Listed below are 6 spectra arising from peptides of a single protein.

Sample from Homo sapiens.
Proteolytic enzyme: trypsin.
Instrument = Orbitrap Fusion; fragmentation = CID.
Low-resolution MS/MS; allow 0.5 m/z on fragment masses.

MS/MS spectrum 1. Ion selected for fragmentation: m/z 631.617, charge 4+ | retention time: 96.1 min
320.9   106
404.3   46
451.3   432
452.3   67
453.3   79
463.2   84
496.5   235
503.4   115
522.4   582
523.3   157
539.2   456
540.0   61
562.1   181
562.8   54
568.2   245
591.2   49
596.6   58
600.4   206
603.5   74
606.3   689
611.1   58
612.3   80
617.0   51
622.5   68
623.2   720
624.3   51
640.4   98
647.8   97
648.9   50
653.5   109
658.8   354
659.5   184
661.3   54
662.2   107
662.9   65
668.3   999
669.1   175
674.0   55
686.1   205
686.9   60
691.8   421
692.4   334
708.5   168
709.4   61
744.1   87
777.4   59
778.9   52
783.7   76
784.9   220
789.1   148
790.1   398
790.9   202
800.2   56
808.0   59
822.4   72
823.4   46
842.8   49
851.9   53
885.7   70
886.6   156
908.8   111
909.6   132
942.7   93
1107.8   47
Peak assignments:
| m/z | ion |
|---|---|
| 451.3 | y1 +K(+304.21) |
| 522.4 | y2 +A |
| 708.5 | y3 +W |
| 822.4 | y4 +N |
| 909.6 | y5 +S |
| 800.2 | y8++ +K(+304.21)EQ |
| 942.7 | y11++ +LGD |
| 404.3 | b1 +(+304.21)-V |
| 503.4 | b2 +V |
| 640.4 | b3 +H |
| 320.9 | b3++ |
| 744.1 | b8++ |
| 496.5 | b8+++ |
| 808.0 | b9++ +Q |
| 539.2 | b9+++ |
| 568.2 | b10+++ +S |
| 908.8 | b11++ +N |
| 606.3 | b11+++ |
| 668.3 | b12+++ +W |
| 691.8 | b13+++ +A |
| 622.5 | b3-H2O |
| 452.3 | y1 isotope |
| 523.3 | y2 isotope |
| 709.4 | y3 isotope |
| 823.4 | y4 isotope |
First choice: (+304.21)-VVHLGDK(+304.21)EQSNWAK(+304.21)
Match confidence: 99%

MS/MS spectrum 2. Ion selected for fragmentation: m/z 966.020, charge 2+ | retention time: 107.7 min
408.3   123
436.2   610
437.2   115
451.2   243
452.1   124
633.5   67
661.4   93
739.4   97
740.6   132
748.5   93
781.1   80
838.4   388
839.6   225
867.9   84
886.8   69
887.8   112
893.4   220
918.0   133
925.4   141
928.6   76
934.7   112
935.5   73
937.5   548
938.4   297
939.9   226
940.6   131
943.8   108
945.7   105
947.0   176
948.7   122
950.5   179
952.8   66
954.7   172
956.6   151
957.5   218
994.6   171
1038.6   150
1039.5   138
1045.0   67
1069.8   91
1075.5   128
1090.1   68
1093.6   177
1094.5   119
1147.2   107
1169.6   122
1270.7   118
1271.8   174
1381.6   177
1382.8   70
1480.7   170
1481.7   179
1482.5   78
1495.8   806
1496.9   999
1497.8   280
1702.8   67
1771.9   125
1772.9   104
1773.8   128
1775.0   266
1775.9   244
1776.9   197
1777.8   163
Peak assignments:
| m/z | ion |
|---|---|
| 451.2 | y1 +K(+304.21) |
| 838.4 | y4 +C(+57.02)QV |
| 937.5 | y5 +V |
| 1038.6 | y6 +T |
| 1169.6 | y7 +M |
| 1270.7 | y8 +T |
| 1495.8 | y10 +PQ |
| 748.5 | y10++ |
| 436.2 | b1 +(+304.21)-M |
| 893.4 | b5 |
| 994.6 | b6 +T |
| 1093.6 | b7 +V |
| 1381.6 | b9 +C(+57.02)Q |
| 1480.7 | b10 +V |
| 1075.5 | b7-H2O |
| 408.3 | a1 |
| 633.5 | a3 |
| 661.4 | b3 or y3-NH3 |
| 437.2 | b1 isotope |
| 839.6 | y4 isotope |
| 938.4 | y5 isotope |
| 1094.5 | b7 isotope |
| 1481.7 | b10 isotope |
First choice: (+304.21)-MPQTMTVC(+57.02)QVK(+304.21)
Match confidence: 99%

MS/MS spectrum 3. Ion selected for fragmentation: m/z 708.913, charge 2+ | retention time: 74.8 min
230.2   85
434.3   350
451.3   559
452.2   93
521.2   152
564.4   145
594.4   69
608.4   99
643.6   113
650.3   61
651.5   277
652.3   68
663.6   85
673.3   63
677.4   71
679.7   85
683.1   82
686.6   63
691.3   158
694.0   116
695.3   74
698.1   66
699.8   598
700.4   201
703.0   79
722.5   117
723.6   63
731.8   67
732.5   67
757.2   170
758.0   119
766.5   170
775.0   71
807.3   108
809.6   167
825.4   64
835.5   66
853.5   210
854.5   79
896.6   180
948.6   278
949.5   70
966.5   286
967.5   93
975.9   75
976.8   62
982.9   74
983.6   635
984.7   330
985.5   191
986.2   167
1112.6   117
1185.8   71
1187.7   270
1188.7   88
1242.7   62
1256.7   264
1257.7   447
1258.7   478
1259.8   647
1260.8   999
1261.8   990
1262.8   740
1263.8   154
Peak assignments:
| m/z | ion |
|---|---|
| 451.3 | y1 +K(+304.21) |
| 564.4 | y2 +L |
| 651.5 | y3 +S |
| 722.5 | y4 +A |
| 809.6 | y5 +S |
| 896.6 | y6 +S |
| 983.6 | y7 +S |
| 434.3 | b1 +(+304.21)-E |
| 521.2 | b2 +S |
| 608.4 | b3 +S |
| 695.3 | b4 +S |
| 766.5 | b5 +A |
| 853.5 | b6 +S |
| 966.5 | b7 +L |
| 677.4 | b4-H2O |
| 835.5 | b6-H2O |
| 948.6 | b7-H2O |
| 825.4 | a6 |
| 699.8 | precursor-H2O++ |
| 452.2 | y1 isotope |
| 652.3 | y3 isotope |
| 723.6 | y4 isotope |
| 854.5 | b6 isotope |
| 949.5 | b7-H2O isotope |
| 967.5 | b7 isotope |
| 984.7 | y7 isotope |
First choice: (+304.21)-ESSSASLK(+304.21)
Match confidence: 99%

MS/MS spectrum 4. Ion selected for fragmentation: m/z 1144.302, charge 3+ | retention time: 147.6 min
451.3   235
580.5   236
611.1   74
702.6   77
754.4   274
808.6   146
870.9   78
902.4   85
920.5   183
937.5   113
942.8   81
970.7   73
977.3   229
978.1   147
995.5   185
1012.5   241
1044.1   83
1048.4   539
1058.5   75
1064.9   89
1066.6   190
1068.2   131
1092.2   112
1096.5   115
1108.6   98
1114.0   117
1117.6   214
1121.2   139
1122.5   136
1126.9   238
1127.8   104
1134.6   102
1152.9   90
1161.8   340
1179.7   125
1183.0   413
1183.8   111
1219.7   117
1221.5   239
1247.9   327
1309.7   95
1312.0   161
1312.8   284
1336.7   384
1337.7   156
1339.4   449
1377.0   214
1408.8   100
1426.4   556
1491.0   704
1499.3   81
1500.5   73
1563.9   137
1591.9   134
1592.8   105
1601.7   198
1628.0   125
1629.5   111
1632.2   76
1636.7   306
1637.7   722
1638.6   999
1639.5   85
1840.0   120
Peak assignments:
| m/z | ion |
|---|---|
| 580.5 | y2 +EK(+304.21) |
| 808.6 | y4 +EV |
| 937.5 | y5 +E |
| 1066.6 | y6 +E |
| 1179.7 | y7 +I |
| 870.9 | y9++ +EK(+304.21) |
| 1840.0 | y10 +V |
| 977.3 | y11++ +I |
| 1012.5 | y12++ +A |
| 1048.4 | y13++ +A |
| 1339.4 | y18++ |
| 754.4 | b4 |
| 995.5 | b6 +LQ |
| 1108.6 | b7 +I |
| 1221.5 | b8 +L |
| 1336.7 | b9 +D |
| 1591.9 | b12 +AAI |
| 1126.9 | b15++ +VEK(+304.21) |
| 1183.0 | b16++ +I |
| 1247.9 | b17++ +E |
| 1377.0 | b19++ +EE |
| 1426.4 | b20++ +V |
| 1491.0 | b21++ +E |
| 1117.6 | b15-H2O++ |
| 451.3 | y1 or a2 |
| 920.5 | y5-NH3 or y10++ |
| 1337.7 | b9 isotope |
| 1592.8 | b12 isotope |
First choice: (+304.21)-SSC(+57.02)DLQILDAAIVEK(+304.21)IEEEVEK(+304.21)
Match confidence: 99%

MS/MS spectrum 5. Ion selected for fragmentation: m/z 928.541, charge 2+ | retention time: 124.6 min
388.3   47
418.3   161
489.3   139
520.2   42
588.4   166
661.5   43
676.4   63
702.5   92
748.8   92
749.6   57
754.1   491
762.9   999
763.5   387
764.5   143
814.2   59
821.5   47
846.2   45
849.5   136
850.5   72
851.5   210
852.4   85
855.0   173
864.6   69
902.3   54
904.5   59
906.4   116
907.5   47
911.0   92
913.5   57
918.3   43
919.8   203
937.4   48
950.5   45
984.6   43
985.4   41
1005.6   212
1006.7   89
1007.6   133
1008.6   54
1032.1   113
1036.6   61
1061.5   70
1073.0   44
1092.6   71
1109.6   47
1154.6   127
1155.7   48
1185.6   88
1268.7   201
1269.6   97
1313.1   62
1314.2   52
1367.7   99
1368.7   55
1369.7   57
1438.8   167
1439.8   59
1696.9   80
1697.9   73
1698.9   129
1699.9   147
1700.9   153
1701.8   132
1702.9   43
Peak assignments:
| m/z | ion |
|---|---|
| 764.5 | y4 |
| 851.5 | y5 +S |
| 950.5 | y6 +V |
| 1007.6 | y7 +G |
| 1154.6 | y8 +F |
| 1268.7 | y9 +N |
| 1367.7 | y10 +V |
| 1438.8 | y11 +A |
| 418.3 | b1 +(+304.21)-L |
| 489.3 | b2 +A |
| 588.4 | b3 +V |
| 702.5 | b4 +N |
| 849.5 | b5 +F |
| 1005.6 | b7 +GV |
| 1092.6 | b8 +S |
| 762.9 | b9++ +K(+304.21) |
| 855.0 | b11++ +PS |
| 754.1 | b9-H2O++ |
| 821.5 | a5 |
| 919.8 | precursor-H2O++ |
| 850.5 | b5 isotope |
| 852.4 | y5 isotope |
| 1006.7 | b7 isotope |
| 1008.6 | y7 isotope |
| 1155.7 | y8 isotope |
| 1269.6 | y9 isotope |
| 1368.7 | y10 isotope |
| 1439.8 | y11 isotope |
First choice: (+304.21)-LAVNFGVSK(+304.21)PSE
Match confidence: 99%

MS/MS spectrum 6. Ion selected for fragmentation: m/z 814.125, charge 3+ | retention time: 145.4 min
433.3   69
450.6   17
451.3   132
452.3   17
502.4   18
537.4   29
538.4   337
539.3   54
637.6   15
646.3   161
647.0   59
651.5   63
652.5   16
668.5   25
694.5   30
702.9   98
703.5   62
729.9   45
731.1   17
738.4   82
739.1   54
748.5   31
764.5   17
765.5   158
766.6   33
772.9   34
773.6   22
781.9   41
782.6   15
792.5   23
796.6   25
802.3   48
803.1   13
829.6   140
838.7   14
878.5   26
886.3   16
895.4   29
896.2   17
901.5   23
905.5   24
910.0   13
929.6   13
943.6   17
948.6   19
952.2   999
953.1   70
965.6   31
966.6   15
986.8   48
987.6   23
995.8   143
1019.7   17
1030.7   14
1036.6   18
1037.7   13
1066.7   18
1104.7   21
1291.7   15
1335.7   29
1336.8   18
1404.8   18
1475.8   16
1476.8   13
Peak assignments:
| m/z | ion |
|---|---|
| 451.3 | y1 +K(+304.21) |
| 538.4 | y2 +S |
| 651.5 | y3 +I |
| 765.5 | y4 +N |
| 878.5 | y5 +L |
| 965.6 | y6 +S |
| 433.3 | b1 +(+304.21)-Q |
| 901.5 | b6 |
| 1291.7 | b9 +ENF |
| 646.3 | b9++ |
| 1404.8 | b10 +L |
| 702.9 | b10++ |
| 1475.8 | b11 +A |
| 738.4 | b11++ |
| 781.9 | b12++ +S |
| 952.2 | b15++ +LNI |
| 748.5 | y4-NH3 |
| 829.6 | b13-H2O++ |
| 995.8 | b16++ or y16-H2O++ |
| 452.3 | y1 isotope |
| 539.3 | y2 isotope |
| 652.5 | y3 isotope |
| 766.6 | y4 isotope |
| 966.6 | y6 isotope |
| 1476.8 | b11 isotope |
First choice: (+304.21)-QPNSGIENFLASLNISK(+304.21)
Match confidence: 99%

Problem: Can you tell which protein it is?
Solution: 5'-3' exoribonuclease 1 (XRN1, Q8IZH2).